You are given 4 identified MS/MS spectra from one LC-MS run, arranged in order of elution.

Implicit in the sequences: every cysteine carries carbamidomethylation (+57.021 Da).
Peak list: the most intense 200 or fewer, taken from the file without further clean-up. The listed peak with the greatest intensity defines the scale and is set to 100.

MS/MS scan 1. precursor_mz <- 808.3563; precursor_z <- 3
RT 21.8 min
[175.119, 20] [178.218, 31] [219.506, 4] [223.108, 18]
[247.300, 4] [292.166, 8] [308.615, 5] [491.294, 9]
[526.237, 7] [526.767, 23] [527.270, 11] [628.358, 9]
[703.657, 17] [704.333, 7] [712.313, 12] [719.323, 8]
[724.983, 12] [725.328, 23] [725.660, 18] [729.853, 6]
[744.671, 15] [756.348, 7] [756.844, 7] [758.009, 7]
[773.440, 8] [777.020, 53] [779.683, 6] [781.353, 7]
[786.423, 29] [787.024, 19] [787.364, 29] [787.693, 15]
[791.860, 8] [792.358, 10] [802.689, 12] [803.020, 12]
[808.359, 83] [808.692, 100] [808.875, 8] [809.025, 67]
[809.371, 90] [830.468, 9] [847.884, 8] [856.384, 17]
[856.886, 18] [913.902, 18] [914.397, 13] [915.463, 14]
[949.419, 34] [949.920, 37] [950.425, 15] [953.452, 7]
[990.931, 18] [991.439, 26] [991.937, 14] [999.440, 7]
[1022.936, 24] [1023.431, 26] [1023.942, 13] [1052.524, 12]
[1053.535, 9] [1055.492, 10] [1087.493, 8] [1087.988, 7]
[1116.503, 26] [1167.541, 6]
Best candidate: SYKM[Oxidation]ADEAGSEADHEGTHSTKR
Posterior probability: 99%
Error: +0.6 ppm
Fragment annotation:
175.119: y1
223.108: a2
292.166: internal-YK
491.294: y4
526.237: b4
526.767: y9^2+
527.270: y9^2+ 13C
628.358: y5
719.323: y13-NH3^2+
756.348: y14^2+
756.844: y14^2+ 13C
786.423: y7
787.024: precursor-CH4SO^3+
787.364: precursor-CH4SO^3+ 13C
787.693: precursor-CH4SO^3+ 13C2
791.860: y15^2+
792.358: y15^2+ 13C
802.689: precursor-NH3^3+
803.020: precursor-NH3^3+ 13C
808.359: precursor^3+
808.692: precursor^3+ 13C
809.025: precursor^3+ 13C2
856.384: y16^2+
856.886: y16^2+ 13C
913.902: y17^2+
914.397: y17^2+ 13C
915.463: y8
949.419: y18^2+
949.920: y18^2+ 13C
950.425: y18^2+ 13C2
990.931: y19-CH4SO^2+
991.439: y19-CH4SO^2+ 13C
991.937: y19-CH4SO^2+ 13C2
1022.936: y19^2+
1023.431: y19^2+ 13C
1052.524: y9
1053.535: y9 13C
1167.541: y10

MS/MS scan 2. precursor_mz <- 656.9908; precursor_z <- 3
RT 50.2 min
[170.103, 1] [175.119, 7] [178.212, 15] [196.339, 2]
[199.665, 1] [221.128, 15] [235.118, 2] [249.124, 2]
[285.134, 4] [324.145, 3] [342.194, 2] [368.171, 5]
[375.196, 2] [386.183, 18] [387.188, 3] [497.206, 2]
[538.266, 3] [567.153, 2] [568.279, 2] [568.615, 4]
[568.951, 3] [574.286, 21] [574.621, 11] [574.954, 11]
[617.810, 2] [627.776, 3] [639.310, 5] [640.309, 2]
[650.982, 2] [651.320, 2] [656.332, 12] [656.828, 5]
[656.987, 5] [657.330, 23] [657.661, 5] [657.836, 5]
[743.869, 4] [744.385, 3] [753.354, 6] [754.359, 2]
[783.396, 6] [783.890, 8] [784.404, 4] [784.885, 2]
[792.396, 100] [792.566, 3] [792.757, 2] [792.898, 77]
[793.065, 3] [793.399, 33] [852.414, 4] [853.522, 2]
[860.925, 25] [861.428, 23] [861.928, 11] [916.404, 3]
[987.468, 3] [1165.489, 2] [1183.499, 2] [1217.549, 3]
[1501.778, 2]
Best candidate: TFHPLRTEAYNTFSER
Posterior probability: 99%
Error: +0.8 ppm
Fragment annotation:
175.119: y1
221.128: a2
235.118: internal-HP
249.124: b2
285.134: internal-FH
368.171: b3-H2O
386.183: b3
387.188: b3 13C
538.266: y4
574.286: y14^3+
574.621: y14^3+ 13C
574.954: y14^3+ 13C2
639.310: y5
640.309: y5 13C
650.982: precursor-H2O^3+
651.320: precursor-H2O^3+ 13C
656.987: precursor^3+
743.869: y12^2+
753.354: y6
754.359: y6 13C
783.396: y13-H2O^2+
783.890: y13-NH3^2+
792.396: y13^2+
792.898: y13^2+ 13C
793.399: y13^2+ 13C2
852.414: y14-NH3^2+
860.925: y14^2+
861.428: y14^2+ 13C
861.928: y14^2+ 13C2
1217.549: y10

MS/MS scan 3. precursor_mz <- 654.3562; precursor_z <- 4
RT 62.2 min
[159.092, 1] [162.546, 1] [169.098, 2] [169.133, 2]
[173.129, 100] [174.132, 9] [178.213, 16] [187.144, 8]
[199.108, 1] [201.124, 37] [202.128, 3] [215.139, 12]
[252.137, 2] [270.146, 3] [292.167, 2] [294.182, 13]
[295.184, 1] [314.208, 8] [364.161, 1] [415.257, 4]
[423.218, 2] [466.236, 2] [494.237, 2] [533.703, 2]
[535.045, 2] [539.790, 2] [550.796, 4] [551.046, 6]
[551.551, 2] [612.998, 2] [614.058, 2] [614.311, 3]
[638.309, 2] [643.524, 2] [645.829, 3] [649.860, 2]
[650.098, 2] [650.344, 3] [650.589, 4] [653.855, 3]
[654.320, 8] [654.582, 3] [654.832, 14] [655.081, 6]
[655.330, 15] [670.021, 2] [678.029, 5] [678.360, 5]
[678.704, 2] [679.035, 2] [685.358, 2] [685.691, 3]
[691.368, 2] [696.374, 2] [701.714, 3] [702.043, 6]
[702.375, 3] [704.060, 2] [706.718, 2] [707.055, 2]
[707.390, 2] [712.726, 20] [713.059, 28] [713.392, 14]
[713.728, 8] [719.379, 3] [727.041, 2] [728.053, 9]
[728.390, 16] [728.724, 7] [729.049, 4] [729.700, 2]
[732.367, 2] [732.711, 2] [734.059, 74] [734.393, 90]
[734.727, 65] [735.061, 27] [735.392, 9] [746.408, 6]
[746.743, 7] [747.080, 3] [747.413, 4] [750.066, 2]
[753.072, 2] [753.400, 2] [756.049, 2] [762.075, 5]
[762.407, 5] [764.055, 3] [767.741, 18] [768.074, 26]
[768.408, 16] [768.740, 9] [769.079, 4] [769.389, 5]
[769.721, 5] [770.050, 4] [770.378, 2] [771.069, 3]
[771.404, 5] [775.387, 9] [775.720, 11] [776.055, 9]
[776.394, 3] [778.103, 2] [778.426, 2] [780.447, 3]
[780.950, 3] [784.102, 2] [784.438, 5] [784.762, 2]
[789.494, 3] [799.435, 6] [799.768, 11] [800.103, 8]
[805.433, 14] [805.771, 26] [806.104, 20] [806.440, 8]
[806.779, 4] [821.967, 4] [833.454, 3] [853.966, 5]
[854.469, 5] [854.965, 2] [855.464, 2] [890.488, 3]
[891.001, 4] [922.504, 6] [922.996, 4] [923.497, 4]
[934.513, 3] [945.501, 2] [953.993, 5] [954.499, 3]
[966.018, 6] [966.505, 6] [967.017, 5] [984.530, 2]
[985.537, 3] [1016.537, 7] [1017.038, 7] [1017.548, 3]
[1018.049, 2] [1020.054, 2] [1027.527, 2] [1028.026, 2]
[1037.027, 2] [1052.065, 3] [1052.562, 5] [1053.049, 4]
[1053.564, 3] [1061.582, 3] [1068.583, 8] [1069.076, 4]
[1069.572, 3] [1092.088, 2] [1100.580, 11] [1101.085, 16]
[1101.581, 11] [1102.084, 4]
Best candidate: TVLTPATSHM[Oxidation]GSVTIRIPANKEFK
Posterior probability: 99%
Error: +0.3 ppm
Fragment annotation:
169.098: internal-PA
173.129: a2
174.132: a2 13C
187.144: internal-LT-CO
199.108: internal-TP
201.124: b2
202.128: b2 13C
215.139: internal-LT
252.137: internal-TPA-H2O
270.146: internal-TPA
294.182: y2
295.184: y2 13C
314.208: b3
415.257: b4
423.218: y3
494.237: internal-PATSH
649.860: precursor-H2O^4+
650.098: precursor-NH3^4+
650.344: precursor-NH3^4+ 13C
650.589: precursor-NH3^4+ 13C2
678.029: y18^3+
678.360: y18^3+ 13C
701.714: y19^3+
702.043: y19^3+ 13C
702.375: y19^3+ 13C2
719.379: y6-NH3
734.059: y20^3+
734.393: y20^3+ 13C
734.727: y20^3+ 13C2
735.061: y20^3+ 13C3
767.741: y21^3+
768.074: y21^3+ 13C
768.408: y21^3+ 13C2
768.740: y21^3+ 13C3
780.447: y14^2+
780.950: y14^2+ 13C
805.433: y22^3+
805.771: y22^3+ 13C
806.104: y22^3+ 13C2
806.440: y22^3+ 13C3
821.967: y15-CH4SO^2+
833.454: y7
853.966: y15^2+
854.469: y15^2+ 13C
854.965: y15^2+ 13C2
855.464: y15^2+ 13C3
890.488: b9-H2O
922.504: y16^2+
966.018: y17^2+
1016.537: y18^2+
1017.038: y18^2+ 13C
1017.548: y18^2+ 13C2
1018.049: y18^2+ 13C3
1020.054: y19-CH4SO^2+
1052.065: y19^2+
1052.562: y19^2+ 13C
1068.583: y20-CH4SO^2+
1069.076: y20-CH4SO^2+ 13C
1069.572: y20-CH4SO^2+ 13C2
1100.580: y20^2+
1101.085: y20^2+ 13C
1101.581: y20^2+ 13C2
1102.084: y20^2+ 13C3

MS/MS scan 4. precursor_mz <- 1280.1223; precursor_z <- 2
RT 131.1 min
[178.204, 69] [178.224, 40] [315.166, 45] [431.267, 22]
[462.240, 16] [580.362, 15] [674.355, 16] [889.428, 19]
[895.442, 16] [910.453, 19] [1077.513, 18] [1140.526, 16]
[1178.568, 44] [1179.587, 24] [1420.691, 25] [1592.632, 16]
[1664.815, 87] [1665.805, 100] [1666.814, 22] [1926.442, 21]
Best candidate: NSLFFSAQPFEITTSTNNEGNLK
Posterior probability: 90%
Error: +0.4 ppm
Fragment annotation:
315.166: b3
431.267: y4
462.240: b4
674.355: y6
889.428: y8
895.442: b8
1077.513: y10
1178.568: y11
1179.587: y21^2+
1420.691: y13
1664.815: y15
1665.805: y15 13C
1666.814: y15 13C2

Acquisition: The sample derives from Macaca mulatta. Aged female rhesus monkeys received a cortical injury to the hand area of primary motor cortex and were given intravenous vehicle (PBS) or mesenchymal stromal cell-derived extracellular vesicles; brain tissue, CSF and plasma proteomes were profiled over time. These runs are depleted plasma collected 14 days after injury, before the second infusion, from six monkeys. Recorded for this sample: material: depleted plasma; health: cortical injury of primary motor cortex; time: 14 days after injury (before second infusion). Proteins were digested with trypsin. Instrument: Orbitrap Fusion Lumos, HCD.